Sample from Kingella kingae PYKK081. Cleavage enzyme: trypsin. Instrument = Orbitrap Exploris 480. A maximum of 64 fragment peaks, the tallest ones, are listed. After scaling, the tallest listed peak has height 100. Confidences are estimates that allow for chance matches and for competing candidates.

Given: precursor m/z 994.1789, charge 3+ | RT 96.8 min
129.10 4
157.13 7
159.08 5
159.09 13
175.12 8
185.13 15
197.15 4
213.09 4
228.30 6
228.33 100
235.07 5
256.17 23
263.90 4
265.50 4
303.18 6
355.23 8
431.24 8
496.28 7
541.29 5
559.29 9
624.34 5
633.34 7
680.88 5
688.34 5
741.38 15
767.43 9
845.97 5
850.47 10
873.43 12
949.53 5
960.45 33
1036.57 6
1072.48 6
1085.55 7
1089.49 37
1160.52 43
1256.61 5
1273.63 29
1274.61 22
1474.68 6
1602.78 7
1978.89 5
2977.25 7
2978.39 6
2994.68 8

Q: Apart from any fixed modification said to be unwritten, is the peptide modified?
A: No modifications to list.

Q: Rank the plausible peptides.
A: ALAVGEAEPVVQTLETVLAESNAEQQQR
Confidence: 99%

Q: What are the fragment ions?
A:
157.13,a2
175.12,y1
185.13,b2
256.17,b3
303.18,y2
355.23,b4
431.24,y3
541.29,b6
559.29,y4
688.34,y5
741.38,b8
873.43,y7
960.45,y8
1036.57,b11
1072.48,y9-NH3
1089.49,y9
1160.52,y10
1256.61,y11-NH3
1273.63,y11
1602.78,y14

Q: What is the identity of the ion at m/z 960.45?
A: Ion: y8. m/z: 960.45. Corresponds to the last 8 residues (SNAEQQQR), charge 1+.

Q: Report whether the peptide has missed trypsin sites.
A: None present.